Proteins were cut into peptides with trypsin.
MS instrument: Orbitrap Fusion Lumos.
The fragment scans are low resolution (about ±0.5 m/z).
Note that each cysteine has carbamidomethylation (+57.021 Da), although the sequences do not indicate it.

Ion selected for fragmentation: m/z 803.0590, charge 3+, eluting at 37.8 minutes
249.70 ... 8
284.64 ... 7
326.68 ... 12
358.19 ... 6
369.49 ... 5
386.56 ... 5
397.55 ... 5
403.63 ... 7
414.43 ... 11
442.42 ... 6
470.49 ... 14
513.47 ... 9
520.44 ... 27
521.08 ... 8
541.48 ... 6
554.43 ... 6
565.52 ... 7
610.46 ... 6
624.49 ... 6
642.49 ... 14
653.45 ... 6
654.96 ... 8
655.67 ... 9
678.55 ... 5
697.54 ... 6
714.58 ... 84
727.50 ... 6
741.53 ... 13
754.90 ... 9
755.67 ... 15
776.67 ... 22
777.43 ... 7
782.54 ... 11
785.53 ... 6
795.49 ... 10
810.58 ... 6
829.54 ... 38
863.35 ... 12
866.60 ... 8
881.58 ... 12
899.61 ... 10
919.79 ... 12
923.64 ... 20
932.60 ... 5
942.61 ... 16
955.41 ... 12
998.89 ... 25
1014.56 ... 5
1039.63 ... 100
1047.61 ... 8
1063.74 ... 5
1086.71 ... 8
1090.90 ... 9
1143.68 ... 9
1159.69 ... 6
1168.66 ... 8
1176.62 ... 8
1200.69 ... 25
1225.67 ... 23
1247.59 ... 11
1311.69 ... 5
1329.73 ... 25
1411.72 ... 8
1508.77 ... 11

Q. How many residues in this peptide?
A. The peptide has 23 residues.

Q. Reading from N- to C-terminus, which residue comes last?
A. The residue is arginine (R).

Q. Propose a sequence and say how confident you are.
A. AGGEVVEVSAPWGEPLDPVDVER
Posterior probability: 90%
Close rivals: none found

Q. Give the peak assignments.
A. 714.58 is y6, 829.54 is y7, 942.61 is y8, 1039.63 is y9, 520.44 is y9(2+), 1225.67 is y11, 1411.72 is y12, 1508.77 is y13, 754.90 is y13(2+), 414.43 is b5, 513.47 is b6, 642.49 is b7, 741.53 is b8, 899.61 is b10, 1159.69 is y22-18(2+), 624.49 is b7-18, 810.58 is b9-18, 881.58 is b10-18, 1168.66 is y10 or y22(2+)

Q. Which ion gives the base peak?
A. m/z 1039.63 is due to y9, that is, the last 9 residues (PLDPVDVER), charge 1+.

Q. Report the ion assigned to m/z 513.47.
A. You are looking at b6 at m/z 513.47, which corresponds to the first 6 residues (AGGEVV), charge 1+.

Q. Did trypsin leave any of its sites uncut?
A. Missed sites: 0.

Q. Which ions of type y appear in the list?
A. y6, y7, y8, y9, y11, y12 and y13.